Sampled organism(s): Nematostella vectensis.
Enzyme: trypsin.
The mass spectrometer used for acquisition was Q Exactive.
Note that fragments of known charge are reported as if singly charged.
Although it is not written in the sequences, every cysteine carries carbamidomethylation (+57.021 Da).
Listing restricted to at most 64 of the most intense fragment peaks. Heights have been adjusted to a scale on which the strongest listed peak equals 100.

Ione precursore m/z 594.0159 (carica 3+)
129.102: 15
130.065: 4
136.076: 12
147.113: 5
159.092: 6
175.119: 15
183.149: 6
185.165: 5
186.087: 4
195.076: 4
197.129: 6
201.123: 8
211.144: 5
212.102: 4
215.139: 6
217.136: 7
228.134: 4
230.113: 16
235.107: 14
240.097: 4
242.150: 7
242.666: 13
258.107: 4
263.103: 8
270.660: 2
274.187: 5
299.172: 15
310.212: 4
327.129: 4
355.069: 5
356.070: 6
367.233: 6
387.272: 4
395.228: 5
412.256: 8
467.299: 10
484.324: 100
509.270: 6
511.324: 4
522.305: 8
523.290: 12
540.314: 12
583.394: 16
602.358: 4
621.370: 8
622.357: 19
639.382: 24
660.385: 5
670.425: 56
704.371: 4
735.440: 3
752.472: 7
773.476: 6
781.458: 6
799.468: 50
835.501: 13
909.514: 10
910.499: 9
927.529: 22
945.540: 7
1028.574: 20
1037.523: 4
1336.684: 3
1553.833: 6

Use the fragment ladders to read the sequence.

The neutral mass is 1779.026 Da for the 3+ precursor at m/z 594.0159.

y-ion ladder, read starting at the C-terminus, from H2O plus a proton (19.018):
y1 175.119: +156.101 = R
y2 274.187: +99.068 = V
y3 387.272: +113.085 = L/I
y4 484.324: +97.052 = P
y5 583.394: +99.070 = V
y6 670.425: +87.031 = S
y7 799.468: +129.043 = E
y8 927.529: +128.061 = Q
y9 1028.574: +101.045 = T
What remains between the final y ion and the whole peptide (MH+)? 751.46 = residues not identified by this step

Here is the b series, read from the N-terminus and starting from a proton (1.007):
b2 186.087: +185.080 = a gap consistent with A + N, or G + Q
b3 299.172: +113.085 = L/I
b4 412.256: +113.084 = L/I
b5 540.314: +128.058 = Q
b6 639.382: +99.068 = V
b7 752.472: +113.090 = L/I

From these steps alone: [gap 185.080]LLQVLTQESVPLVR. Leu and Ile weigh the same, so both are written L.

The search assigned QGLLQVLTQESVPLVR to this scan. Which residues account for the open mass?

185.080 = QG (calculated 185.080)
Its calculated mass is 1779.025 Da, and the precursor gives 1779.026.

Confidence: 0.99
Peak identities: y1 (175.119), internal PL-CO (183.149), b2 (186.087), internal VP (197.129), internal PL (211.144), internal TQ-H2O (212.102), internal LT (215.139), internal QV (228.134), internal TQ (230.113), internal QE-H2O (240.097), internal LQ (242.150), y4++ (242.666), internal QE (258.107), y2 (274.187), b3 (299.172), internal VPL (310.212), y3 (387.272), b4-NH3 (395.228), b4 (412.256), y4-NH3 (467.299), y4 (484.324), b5-H2O (522.305), b5-NH3 (523.290), b5 (540.314), y5 (583.394), b6-H2O (621.370), b6-NH3 (622.357), b6 (639.382), y6 (670.425), b7-NH3 (735.440), b7 (752.472), y7-H2O (781.458), y7 (799.468), b8-H2O (835.501), y8-H2O (909.514), y8-NH3 (910.499), y8 (927.529), y9 (1028.574)